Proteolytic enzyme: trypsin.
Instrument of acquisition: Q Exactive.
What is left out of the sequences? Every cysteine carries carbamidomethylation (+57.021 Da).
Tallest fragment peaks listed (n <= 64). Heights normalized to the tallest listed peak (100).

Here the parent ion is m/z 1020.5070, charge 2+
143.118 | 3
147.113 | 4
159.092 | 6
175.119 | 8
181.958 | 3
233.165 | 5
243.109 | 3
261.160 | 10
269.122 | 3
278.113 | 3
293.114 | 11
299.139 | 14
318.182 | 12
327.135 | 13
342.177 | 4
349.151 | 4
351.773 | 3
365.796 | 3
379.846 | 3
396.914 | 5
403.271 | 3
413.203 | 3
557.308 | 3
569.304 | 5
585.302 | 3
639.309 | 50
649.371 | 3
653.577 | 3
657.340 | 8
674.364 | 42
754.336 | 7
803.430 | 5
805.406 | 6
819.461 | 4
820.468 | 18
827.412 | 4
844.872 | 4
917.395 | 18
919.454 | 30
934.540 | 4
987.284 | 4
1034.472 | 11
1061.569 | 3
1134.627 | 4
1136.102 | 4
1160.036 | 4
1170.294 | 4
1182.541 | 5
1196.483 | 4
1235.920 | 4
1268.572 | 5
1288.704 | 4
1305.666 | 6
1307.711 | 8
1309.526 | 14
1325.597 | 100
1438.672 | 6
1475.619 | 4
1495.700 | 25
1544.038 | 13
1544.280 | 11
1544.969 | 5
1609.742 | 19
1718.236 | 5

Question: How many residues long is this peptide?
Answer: Residues: 19.

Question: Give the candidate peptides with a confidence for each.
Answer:
1. LFGINGIGSFDNMPGMITR - almost certain

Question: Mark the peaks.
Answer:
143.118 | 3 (none)
147.113 | 4 (none)
159.092 | 6 (none)
175.119 | 8 (y1)
181.958 | 3 (none)
233.165 | 5 (a2)
243.109 | 3 (none)
261.160 | 10 (b2)
269.122 | 3 (none)
278.113 | 3 (none)
293.114 | 11 (none)
299.139 | 14 (none)
318.182 | 12 (b3)
327.135 | 13 (none)
342.177 | 4 (internal GING)
349.151 | 4 (none)
351.773 | 3 (none)
365.796 | 3 (none)
379.846 | 3 (none)
396.914 | 5 (none)
403.271 | 3 (none)
413.203 | 3 (none)
557.308 | 3 (none)
569.304 | 5 (none)
585.302 | 3 (b6-NH3)
639.309 | 50 (none)
649.371 | 3 (none)
653.577 | 3 (none)
657.340 | 8 (y6-NH3)
674.364 | 42 (y6)
754.336 | 7 (none)
803.430 | 5 (none)
805.406 | 6 (y7)
819.461 | 4 (none)
820.468 | 18 (none)
827.412 | 4 (none)
844.872 | 4 (none)
917.395 | 18 (none)
919.454 | 30 (y8)
934.540 | 4 (none)
987.284 | 4 (none)
1034.472 | 11 (y9)
1061.569 | 3 (none)
1134.627 | 4 (none)
1136.102 | 4 (none)
1160.036 | 4 (none)
1170.294 | 4 (none)
1182.541 | 5 (none)
1196.483 | 4 (none)
1235.920 | 4 (none)
1268.572 | 5 (y11)
1288.704 | 4 (none)
1305.666 | 6 (none)
1307.711 | 8 (none)
1309.526 | 14 (none)
1325.597 | 100 (y12)
1438.672 | 6 (y13)
1475.619 | 4 (none)
1495.700 | 25 (y14)
1544.038 | 13 (none)
1544.280 | 11 (none)
1544.969 | 5 (none)
1609.742 | 19 (y15)
1718.236 | 5 (none)